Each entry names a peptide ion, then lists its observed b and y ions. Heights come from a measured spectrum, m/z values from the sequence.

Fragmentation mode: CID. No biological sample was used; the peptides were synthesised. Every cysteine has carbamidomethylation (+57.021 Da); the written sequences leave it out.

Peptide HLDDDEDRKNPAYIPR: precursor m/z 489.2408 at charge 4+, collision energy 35
175.1190 ... 2 y1,
251.1503 ... 6 b2,
272.1717 ... 11 y2,
358.7081 ... 18 y6²⁺,
366.1772 ... 2 b3,
372.2209 ... 9 y9³⁺,
385.2558 ... 13 y3,
410.5632 ... 19 y10³⁺,
413.5181 ... 2 b10³⁺,
415.7296 ... 2 y7²⁺,
445.8690 ... 4 b11³⁺,
453.5774 ... 22 y11³⁺,
469.5480 ... 95 b12³⁺,
479.7771 ... 2 y8²⁺,
481.2041 ... 11 b4,
498.7045 ... 2 b8²⁺,
523.9025 ... 14 b13³⁺,
530.2620 ... 6 y13³⁺,
548.3191 ... 100 y4,
557.8276 ... 2 y9²⁺,
561.5972 ... 6 b14³⁺,
562.7520 ... 7 b9²⁺,
568.6043 ... 13 y14³⁺,
596.2311 ... 16 b5,
606.2990 ... 12 y15³⁺,
615.3411 ... 3 y10²⁺,
619.3562 ... 12 y5,
679.8624 ... 1 y11²⁺,
703.8184 ... 4 b12²⁺,
716.4090 ... 5 y6,
725.2737 ... 7 b6,
785.3500 ... 3 b13²⁺,
840.3006 ... 3 b7,
841.8921 ... 2 b14²⁺

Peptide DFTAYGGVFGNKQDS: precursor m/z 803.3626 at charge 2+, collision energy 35
263.1026 ... 3 b2,
349.1354 ... 8 y3,
364.1503 ... 7 b3,
398.1852 ... 5 y7²⁺,
435.1874 ... 7 b4,
447.7194 ... 4 y8²⁺,
476.2302 ... 1 y9²⁺,
477.2303 ... 13 y4,
586.2725 ... 5 y11²⁺,
591.2733 ... 8 y5,
598.2507 ... 21 b5,
621.7911 ... 5 y12²⁺,
629.2986 ... 9 b12²⁺,
648.2947 ... 55 y6,
655.2722 ... 14 b6,
672.3149 ... 29 y13²⁺,
693.3279 ... 30 b13²⁺,
712.2937 ... 8 b7,
745.8492 ... 3 y14²⁺,
750.8413 ... 100 b14²⁺,
795.3632 ... 27 y7,
811.3621 ... 21 b8,
894.4316 ... 9 y8,
951.4531 ... 24 y9,
958.4305 ... 35 b9,
1008.4745 ... 54 y10,
1015.4520 ... 8 b10,
1129.4949 ... 15 b11,
1171.5378 ... 29 y11,
1242.5750 ... 11 y12,
1257.5898 ... 26 b12,
1343.6227 ... 4 y13,
1385.6484 ... 13 b13

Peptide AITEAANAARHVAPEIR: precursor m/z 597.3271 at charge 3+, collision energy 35
185.1284 ... 3 b2,
209.1264 ... 2 y3²⁺,
286.1761 ... 2 b3,
288.2030 ... 24 y2,
411.2350 ... 2 y7²⁺,
415.2187 ... 2 b4,
485.2592 ... 4 b10²⁺,
486.2558 ... 2 b5,
489.2856 ... 3 y8²⁺,
514.2984 ... 11 y4,
524.8041 ... 5 y9²⁺,
553.7887 ... 15 b11²⁺,
557.2930 ... 3 b6,
560.3227 ... 3 y10²⁺,
585.3355 ... 40 y5,
603.3229 ... 5 b12²⁺,
617.3442 ... 9 y11²⁺,
638.8415 ... 26 b13²⁺,
652.8627 ... 22 y12²⁺,
671.3359 ... 2 b7,
684.4039 ... 6 y6,
688.3813 ... 26 y13²⁺,
751.8892 ... 52 b15²⁺,
752.9026 ... 31 y14²⁺,
803.4265 ... 100 y15²⁺,
808.4312 ... 1 b16²⁺,
813.4101 ... 18 b9,
821.4628 ... 4 y7,
859.9684 ... 2 y16²⁺,
969.5112 ... 4 b10,
1106.5702 ... 1 b11

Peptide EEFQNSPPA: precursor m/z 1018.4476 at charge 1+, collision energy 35
284.1605 ... 5 y3,
371.1925 ... 3 y4,
485.2354 ... 3 y5,
534.2195 ... 4 b4,
613.2940 ... 6 y6,
648.2624 ... 13 b5,
735.2944 ... 100 b6,
760.3624 ... 14 y7,
832.3472 ... 9 b7,
929.4000 ... 5 b8

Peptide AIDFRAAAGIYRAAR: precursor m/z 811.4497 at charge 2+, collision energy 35
603.3250 ... 3 b5,
653.3568 ... 34 b12²⁺,
661.8757 ... 100 y12²⁺,
719.3891 ... 1 y13²⁺,
724.3939 ... 20 b14²⁺,
745.3992 ... 1 b7,
986.5418 ... 1 b10,
1019.5745 ... 4 y10,
1149.6051 ... 1 b11,
1447.7805 ... 3 b14

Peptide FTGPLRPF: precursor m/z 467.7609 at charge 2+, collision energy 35
166.0863 ... 3 y1,
249.1234 ... 37 b2,
263.1390 ... 16 y2,
306.1448 ... 2 b3,
315.1921 ... 5 y5²⁺,
343.7029 ... 20 y6²⁺,
385.2214 ... 3 b7²⁺,
394.2267 ... 7 y7²⁺,
419.2401 ... 9 y3,
516.2817 ... 3 b5,
532.3242 ... 3 y4,
629.3770 ... 15 y5,
672.3828 ... 13 b6,
686.3984 ... 100 y6,
769.4355 ... 5 b7,
787.4461 ... 5 y7

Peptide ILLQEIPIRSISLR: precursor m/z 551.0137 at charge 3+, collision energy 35
227.1754 ... 29 b2,
340.2595 ... 7 b3,
468.3181 ... 3 b4,
527.8402 ... 12 y9²⁺,
592.3615 ... 26 y10²⁺,
597.3607 ... 5 b5,
656.3908 ... 55 y11²⁺,
710.4447 ... 5 b6,
712.9328 ... 100 y12²⁺,
769.4749 ... 34 y13²⁺

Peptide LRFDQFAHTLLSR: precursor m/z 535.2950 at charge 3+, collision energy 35
175.1190 ... 5 y1,
209.1341 ... 3 b3²⁺,
262.1510 ... 5 y2,
270.1924 ... 7 b2,
295.1870 ... 1 y5²⁺,
330.6768 ... 4 b5²⁺,
363.7165 ... 37 y6²⁺,
375.2350 ... 21 y3,
399.2350 ... 11 y7²⁺,
404.2110 ... 11 b6²⁺,
417.2609 ... 10 b3,
439.7296 ... 11 b7²⁺,
472.7693 ... 12 y8²⁺,
488.3191 ... 58 y4,
508.2591 ... 40 b8²⁺,
532.2878 ... 5 b4,
536.7985 ... 1 y9²⁺,
558.7829 ... 22 b9²⁺,
589.3668 ... 100 y5,
594.3120 ... 4 y10²⁺,
615.3250 ... 12 b10²⁺,
660.3464 ... 26 b5,
667.8462 ... 10 y11²⁺,
671.8669 ... 12 b11²⁺,
715.3830 ... 11 b12²⁺,
726.4257 ... 49 y6,
745.8968 ... 3 y12²⁺,
797.4628 ... 12 y7,
807.4148 ... 26 b6,
878.4519 ... 74 b7,
944.5312 ... 1 y8

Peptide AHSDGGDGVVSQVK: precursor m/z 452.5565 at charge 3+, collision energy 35
246.1812 ... 1 y2,
280.6738 ... 17 y5²⁺,
330.2080 ... 1 y6²⁺,
349.1304 ... 2 b8²⁺,
358.7187 ... 3 y7²⁺,
374.2398 ... 2 y3,
398.6646 ... 88 b9²⁺,
461.2718 ... 21 y4,
491.7149 ... 3 b11²⁺,
555.7441 ... 4 b12²⁺,
560.3402 ... 100 y5,
605.2784 ... 7 b13²⁺,
640.2321 ... 2 b7,
697.2536 ... 13 b8,
796.3220 ... 11 b9

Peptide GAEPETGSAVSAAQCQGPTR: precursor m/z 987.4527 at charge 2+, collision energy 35
373.2194 ... 3 y3,
430.2408 ... 7 y4,
484.2038 ... 1 b5,
558.2994 ... 6 y5,
585.2515 ... 3 b6,
642.2729 ... 5 b7,
718.3301 ... 20 y6,
729.3050 ... 5 b8,
745.8544 ... 2 y15²⁺,
800.3421 ... 6 b9,
810.3757 ... 2 y16²⁺,
846.3887 ... 18 y7,
858.9021 ... 100 y17²⁺,
899.4105 ... 21 b10,
917.4258 ... 23 y8,
923.4234 ... 80 y18²⁺,
1057.4796 ... 10 b12,
1075.4949 ... 63 y10,
1128.5167 ... 7 b13,
1174.5634 ... 19 y11,
1245.6005 ... 9 y12,
1256.5753 ... 8 b14,
1332.6324 ... 7 y13,
1389.6539 ... 14 y14,
1416.6060 ... 3 b15,
1490.7017 ... 5 y15,
1544.6646 ... 5 b16,
1601.6860 ... 3 b17,
1799.7865 ... 2 b19

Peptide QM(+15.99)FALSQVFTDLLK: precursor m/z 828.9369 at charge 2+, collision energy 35
260.1969 ... 5 y2,
276.1013 ... 5 b2,
373.2809 ... 5 y3,
418.2498 ... 5 y7²⁺,
423.1697 ... 5 b3,
482.2791 ... 2 y8²⁺,
488.3079 ... 5 y4,
525.7951 ... 2 y9²⁺,
589.3555 ... 18 y5,
607.2908 ... 5 b5,
617.8557 ... 2 y11²⁺,
691.3900 ... 5 y12²⁺,
694.3229 ... 86 b6,
736.4240 ... 25 y6,
764.9077 ... 14 y13²⁺,
835.4924 ... 18 y7,
921.4499 ... 9 b8,
963.5510 ... 16 y8,
1050.5830 ... 100 y9,
1068.5183 ... 11 b9,
1163.6670 ... 30 y10,
1169.5659 ... 2 b10,
1234.7042 ... 12 y11,
1381.7726 ... 18 y12

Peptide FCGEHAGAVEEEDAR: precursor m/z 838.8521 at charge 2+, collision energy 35
246.1561 ... 16 y2,
308.1064 ... 4 b2,
361.1830 ... 4 y3,
365.1278 ... 2 b3,
490.2256 ... 6 y4,
494.1704 ... 4 b4,
523.7411 ... 1 y10²⁺,
592.2706 ... 22 y11²⁺,
619.2682 ... 17 y5,
631.2293 ... 23 b5,
656.7918 ... 2 y12²⁺,
685.3026 ... 27 y13²⁺,
702.2664 ... 51 b6,
748.3108 ... 27 y6,
751.7963 ... 1 b14²⁺,
759.2879 ... 10 b7,
765.3179 ... 14 y14²⁺,
830.3250 ... 39 b8,
847.3792 ... 21 y7,
918.4163 ... 16 y8,
929.3934 ... 25 b9,
975.4378 ... 100 y9,
1046.4749 ... 70 y10,
1058.4360 ... 15 b10,
1183.5338 ... 38 y11,
1187.4786 ... 9 b11,
1312.5764 ... 3 y12,
1316.5212 ... 7 b12,
1369.5979 ... 13 y13,
1431.5481 ... 68 b13,
1502.5852 ... 3 b14